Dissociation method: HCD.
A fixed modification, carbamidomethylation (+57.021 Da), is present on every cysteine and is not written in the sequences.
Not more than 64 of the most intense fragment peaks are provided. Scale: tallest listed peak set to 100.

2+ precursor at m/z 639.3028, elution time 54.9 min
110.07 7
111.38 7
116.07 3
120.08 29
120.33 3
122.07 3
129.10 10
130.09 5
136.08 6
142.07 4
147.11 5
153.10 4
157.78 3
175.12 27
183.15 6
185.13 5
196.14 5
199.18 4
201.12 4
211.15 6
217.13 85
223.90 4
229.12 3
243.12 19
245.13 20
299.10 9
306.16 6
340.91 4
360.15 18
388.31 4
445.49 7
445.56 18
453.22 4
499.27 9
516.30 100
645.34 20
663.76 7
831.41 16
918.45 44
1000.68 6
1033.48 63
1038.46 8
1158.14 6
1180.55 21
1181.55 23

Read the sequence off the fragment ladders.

A neutral mass of 1276.591 Da follows from the precursor at m/z 639.3028 with charge 2+.

y series, read from the C-terminus, beginning at water plus a proton (19.018):
y1 175.12: +156.10 = R
y2 306.16: +131.04 = M
y4 516.30: +210.14 = possibly L/I + P
y5 645.34: +129.04 = E
y6 831.41: +186.07 = W
y7 918.45: +87.04 = S
y8 1033.48: +115.03 = D
y9 1180.55: +147.07 = F
Delta mass, final y ion to intact peptide (MH+): 97.05 = P

In the b series, reading runs from the N-terminus and begins at a proton (1.007):
b2 245.13: +244.12 = possibly F + P, or L/I + M
b3 360.15: +115.02 = D

Combined: PFDSWE(210.14 Da)MR. These steps give only the mass of each gap.

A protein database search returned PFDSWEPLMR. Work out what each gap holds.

- PL: calculated 210.137, observed 210.14
The peptide's calculated mass is 1276.591 Da.

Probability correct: 0.99
Annotated peaks: 120.08: immonium F, 175.12: y1, 183.15: int(PL-28), 211.15: int(PL), 217.13: a2, 245.13: b2, 306.16: y2, 360.15: b3, 499.27: y4-17, 516.30: y4, 645.34: y5, 831.41: y6, 918.45: y7, 1033.48: y8, 1180.55: y9, 1181.55: y9+i